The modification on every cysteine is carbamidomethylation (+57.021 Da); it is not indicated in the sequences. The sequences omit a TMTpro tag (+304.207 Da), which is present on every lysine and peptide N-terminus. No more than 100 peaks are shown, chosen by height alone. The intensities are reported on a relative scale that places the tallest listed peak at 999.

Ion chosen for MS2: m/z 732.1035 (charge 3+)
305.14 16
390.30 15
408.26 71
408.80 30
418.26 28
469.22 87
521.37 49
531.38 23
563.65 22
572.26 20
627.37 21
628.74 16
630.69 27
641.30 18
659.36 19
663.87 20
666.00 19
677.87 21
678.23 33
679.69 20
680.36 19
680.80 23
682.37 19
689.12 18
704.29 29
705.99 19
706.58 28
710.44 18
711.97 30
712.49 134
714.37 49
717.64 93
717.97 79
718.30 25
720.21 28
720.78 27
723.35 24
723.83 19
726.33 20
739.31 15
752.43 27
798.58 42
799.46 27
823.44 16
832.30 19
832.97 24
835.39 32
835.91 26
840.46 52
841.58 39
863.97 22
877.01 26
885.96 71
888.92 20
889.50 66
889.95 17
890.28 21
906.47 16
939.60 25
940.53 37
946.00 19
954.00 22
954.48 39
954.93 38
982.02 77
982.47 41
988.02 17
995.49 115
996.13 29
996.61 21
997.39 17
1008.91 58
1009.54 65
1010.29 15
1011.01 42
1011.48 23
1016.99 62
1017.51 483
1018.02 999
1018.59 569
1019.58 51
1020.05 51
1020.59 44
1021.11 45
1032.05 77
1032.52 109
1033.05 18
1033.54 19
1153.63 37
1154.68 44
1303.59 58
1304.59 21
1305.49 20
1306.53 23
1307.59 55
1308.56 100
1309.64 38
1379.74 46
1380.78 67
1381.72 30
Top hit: LLGARPETIVTGGVTHLR (confidence 90%)
Mods: only the fixed ones
Formula: C91[13C]7H169N27[15N]2O27
Calculated mass: 2193.2918 Da
Bond coverage: 6 of 17
From protein: Putative peptidase (KY5_7738, A0A291QML6)
Position in protein: 51-68
Protein's organism: Streptomyces formicae
Annotated peaks: 418.26 b1 | 531.38 b2 | 840.46 y8 | 939.60 y9 | 1153.63 y11 | 1379.74 y13

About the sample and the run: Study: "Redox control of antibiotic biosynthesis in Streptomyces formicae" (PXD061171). Source organism: Streptomyces formicae. The sample: material: whole-cell biomass; medium: SFM agar; time: 5 days growth. Peptides were generated by digestion with trypsin. Which instrument and fragmentation? Orbitrap Eclipse and CID. Fragment masses are of low resolution, good to about 0.5 m/z.